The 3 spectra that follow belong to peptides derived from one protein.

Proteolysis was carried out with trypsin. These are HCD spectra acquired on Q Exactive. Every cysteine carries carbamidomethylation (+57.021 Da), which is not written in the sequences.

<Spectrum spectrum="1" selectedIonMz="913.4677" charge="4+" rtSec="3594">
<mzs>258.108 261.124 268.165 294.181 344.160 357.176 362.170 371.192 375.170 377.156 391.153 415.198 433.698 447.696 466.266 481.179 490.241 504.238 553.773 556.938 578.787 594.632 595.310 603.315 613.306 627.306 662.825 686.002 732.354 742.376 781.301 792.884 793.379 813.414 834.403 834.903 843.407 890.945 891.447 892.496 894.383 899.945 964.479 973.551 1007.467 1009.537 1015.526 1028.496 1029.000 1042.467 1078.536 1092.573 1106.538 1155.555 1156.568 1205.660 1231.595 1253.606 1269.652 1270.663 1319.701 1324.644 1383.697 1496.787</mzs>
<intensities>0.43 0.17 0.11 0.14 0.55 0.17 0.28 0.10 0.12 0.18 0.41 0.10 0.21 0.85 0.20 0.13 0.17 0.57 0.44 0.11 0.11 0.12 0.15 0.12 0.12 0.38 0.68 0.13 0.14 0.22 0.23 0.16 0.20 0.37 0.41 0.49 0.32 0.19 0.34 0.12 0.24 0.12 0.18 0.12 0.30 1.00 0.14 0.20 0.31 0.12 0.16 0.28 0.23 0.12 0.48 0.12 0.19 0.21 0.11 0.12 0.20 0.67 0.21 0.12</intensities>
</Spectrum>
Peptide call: GGGHGDYHLIVFAPYTIQEVINIM[+15.9949]PVAFETAFK [high]
Annotation:
* 1009.537 = y(9)
* 447.696 = b(9)^2+
* 662.825 = b(13)^2+
* 1324.644 = b(13)
* 504.238 = b(10)^2+
* 344.160 = internal PYT-H2O
* 834.903 = b(16)-H2O^2+ iso1
* 1156.568 = y(10)
* 553.773 = b(11)^2+
* 258.108 = internal QE
* 834.403 = b(16)-H2O^2+
* 391.153 = b(8)^2+
* 627.306 = b(12)^2+
* 813.414 = y(7)
* 891.447 = b(17)-H2O^2+ iso1
* 843.407 = b(16)^2+
* 1029.000 = b(19)^2+ iso1
* 1007.467 = b(10)
* 362.170 = internal PYT
* 1092.573 = y(10)-CH4SO
* 894.383 = b(9)
* 1106.538 = b(11)
* 781.301 = b(8)
* 742.376 = y(6)
* 1253.606 = b(12)
* 1383.697 = y(12)
* 793.379 = b(15)^2+ iso1
* 1028.496 = b(19)^2+
* 1319.701 = y(12)-CH4SO
* 466.266 = y(4)
* 890.945 = b(17)-H2O^2+
* 357.176 = internal QEV
* 261.124 = internal PY
* 1078.536 = a(11)
* 792.884 = b(15)^2+
* 595.310 = y(5)
* 294.181 = y(2)
* 732.354 = internal PYTIQE
* 481.179 = b(6)
* 686.002 = b(19)^3+
* 899.945 = b(17)^2+
* 375.170 = internal NIM[+15.9949]
* 603.315 = internal PYTIQ
* 1270.663 = y(11) iso1
* 1205.660 = y(11)-CH4SO
* 1496.787 = y(13)
* 1269.652 = y(11)
* 578.787 = y(10)^2+
* 268.165 = internal PVA
* 415.198 = internal M[+15.9949]PVA
* 371.192 = internal IQE

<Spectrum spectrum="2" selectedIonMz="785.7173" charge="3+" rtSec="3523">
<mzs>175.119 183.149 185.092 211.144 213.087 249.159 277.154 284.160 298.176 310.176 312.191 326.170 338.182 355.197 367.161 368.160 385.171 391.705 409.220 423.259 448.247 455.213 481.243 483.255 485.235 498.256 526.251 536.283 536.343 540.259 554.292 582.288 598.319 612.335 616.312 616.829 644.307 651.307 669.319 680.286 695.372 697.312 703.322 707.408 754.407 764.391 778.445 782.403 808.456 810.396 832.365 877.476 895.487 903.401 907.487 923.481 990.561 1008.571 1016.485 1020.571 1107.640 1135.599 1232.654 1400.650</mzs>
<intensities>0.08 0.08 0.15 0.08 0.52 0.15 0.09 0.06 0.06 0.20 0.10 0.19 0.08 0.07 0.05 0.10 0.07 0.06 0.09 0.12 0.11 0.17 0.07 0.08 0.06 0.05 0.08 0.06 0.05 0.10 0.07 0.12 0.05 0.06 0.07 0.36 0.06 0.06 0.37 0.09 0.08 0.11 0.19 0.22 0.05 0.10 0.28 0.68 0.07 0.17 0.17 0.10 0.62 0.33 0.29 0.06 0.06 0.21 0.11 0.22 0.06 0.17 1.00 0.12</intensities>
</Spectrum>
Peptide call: LYFGYPITPASEIAEYMAYR [high]
Annotation:
* 903.401 = y(7)
* 703.322 = y(5)
* 832.365 = y(6)
* 249.159 = a(2)
* 1400.650 = y(12)
* 1016.485 = y(8)
* 540.259 = y(4)
* 277.154 = b(2)
* 409.220 = y(3)
* 175.119 = y(1)
* 338.182 = y(2)
* 616.312 = a(5)
* 481.243 = b(4)
* 644.307 = b(5)

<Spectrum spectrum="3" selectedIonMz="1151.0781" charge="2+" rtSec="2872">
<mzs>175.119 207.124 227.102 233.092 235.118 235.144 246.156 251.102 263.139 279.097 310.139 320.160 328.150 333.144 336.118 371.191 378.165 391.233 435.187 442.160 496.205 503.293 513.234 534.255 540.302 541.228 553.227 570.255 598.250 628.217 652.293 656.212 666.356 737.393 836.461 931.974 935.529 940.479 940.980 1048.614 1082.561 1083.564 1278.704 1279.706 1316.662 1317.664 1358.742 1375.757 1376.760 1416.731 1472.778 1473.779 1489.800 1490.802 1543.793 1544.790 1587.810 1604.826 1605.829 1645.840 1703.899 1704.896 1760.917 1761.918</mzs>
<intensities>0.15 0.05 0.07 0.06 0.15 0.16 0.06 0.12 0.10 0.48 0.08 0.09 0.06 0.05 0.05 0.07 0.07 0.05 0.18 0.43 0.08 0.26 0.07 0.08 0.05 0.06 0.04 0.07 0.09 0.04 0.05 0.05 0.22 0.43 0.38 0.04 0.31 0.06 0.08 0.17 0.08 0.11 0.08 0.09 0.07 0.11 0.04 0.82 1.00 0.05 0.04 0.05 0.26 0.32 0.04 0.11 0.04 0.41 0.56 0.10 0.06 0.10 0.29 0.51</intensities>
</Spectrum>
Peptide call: YDYVGVDNPETLVVAYGTVAR [high]
Annotation:
* 1376.760 = y(13) iso1
* 1375.757 = y(13)
* 1605.829 = y(15) iso1
* 1761.918 = y(17) iso1
* 279.097 = b(2)
* 737.393 = y(7)
* 442.160 = b(3)
* 1604.826 = y(15)
* 836.461 = y(8)
* 1490.802 = y(14) iso1
* 935.529 = y(9)
* 1760.917 = y(17)
* 503.293 = y(5)
* 1489.800 = y(14)
* 666.356 = y(6)
* 435.187 = internal DYVG
* 1048.614 = y(10)
* 235.144 = internal YV-CO
* 175.119 = y(1)
* 251.102 = a(2)
* 1704.896 = y(16) iso1
* 263.139 = internal YV
* 598.250 = b(5)
* 1279.706 = y(12) iso1
* 320.160 = internal YVG
* 1278.704 = y(12)
* 310.139 = internal PET-H2O
* 371.191 = internal VGVD
* 378.165 = internal DYV
* 513.234 = a(4)
* 227.102 = internal PE
* 570.255 = a(5)
* 328.150 = internal PET
* 1703.899 = y(16)
* 246.156 = y(2)
* 541.228 = b(4)
* 1473.779 = y(14)-NH3 iso1
* 540.302 = internal PETLV
* 1587.810 = y(15)-NH3
* 1472.778 = y(14)-NH3

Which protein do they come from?
Ketoisovalerate oxidoreductase subunit VorB (VOR) (2-oxoisovalerate oxidoreductase beta chain) (2-oxoisovalerate ferredoxinreductase subunit beta) (COPRO5265_0785, B5Y8N5, Coprothermobacter proteolyticus).

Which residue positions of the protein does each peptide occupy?
LYFGYPITPASEIAEYMAYR (24-43), GGGHGDYHLIVFAPYTIQEVINIMPVAFETAFK (128-160), YDYVGVDNPETLVVAYGTVAR (242-262).

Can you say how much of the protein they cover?
Residues covered: 74; residues in the protein: 351; coverage: 21%.